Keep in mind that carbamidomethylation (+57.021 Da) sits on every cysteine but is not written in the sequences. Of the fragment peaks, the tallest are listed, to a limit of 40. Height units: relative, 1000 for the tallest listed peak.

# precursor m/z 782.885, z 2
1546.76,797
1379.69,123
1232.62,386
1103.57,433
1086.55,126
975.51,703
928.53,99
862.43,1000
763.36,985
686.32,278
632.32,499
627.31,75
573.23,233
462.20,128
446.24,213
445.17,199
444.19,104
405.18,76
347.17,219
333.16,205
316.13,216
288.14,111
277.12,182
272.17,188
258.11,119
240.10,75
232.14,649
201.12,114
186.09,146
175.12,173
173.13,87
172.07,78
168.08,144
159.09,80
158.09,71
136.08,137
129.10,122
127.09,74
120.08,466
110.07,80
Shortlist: {"QGFEQLVMWVDGR": "near certain"}
Modified residues: none
Calculated monoisotopic mass: 1563.7504 Da
Share of listed intensity explained: 81%
Backbone bonds with an ion: 11 of 12
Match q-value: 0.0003
Protein: DNA gyrase inhibitor (sbmC, A0ABD0BUQ6)
Residues: 28-40
Species: Enterobacter cloacae
Order not fixed by the main ion series: Q1-G2
Fragment assignments:
mz,ion
862.43,y7
763.36,y6
975.51,y8
232.14,y2
632.32,y5
120.08,imm. F
1103.57,y9
1232.62,y10
686.32,b6-NH3
573.23,b5-NH3
347.17,y3
316.13,b3-NH3
446.24,y4
333.16,b3
445.17,b4-NH3
277.12,internal-FE
175.12,y1
186.09,b2
168.08,b2-H2O
462.20,b4
1086.55,y9-NH3
1379.69,y11
258.11,internal-EQ
444.19,b4-H2O
159.09,imm. W
405.18,internal-FEQ
240.10,internal-EQ-H2O
158.09,a2

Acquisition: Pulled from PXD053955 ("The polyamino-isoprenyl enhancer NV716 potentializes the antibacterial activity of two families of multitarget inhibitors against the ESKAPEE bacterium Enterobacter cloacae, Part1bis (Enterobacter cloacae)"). The origin of the sample is Enterobacter cloacae. Experimental condition: strain: ATCC 23355; material: cell lysate; extract: streptavidin enrichment of click-labelled proteins. The proteins had been digested by trypsin. Instrument for these spectra: Q Exactive Plus. The software merged each recognised isotope cluster into one peak at charge 1.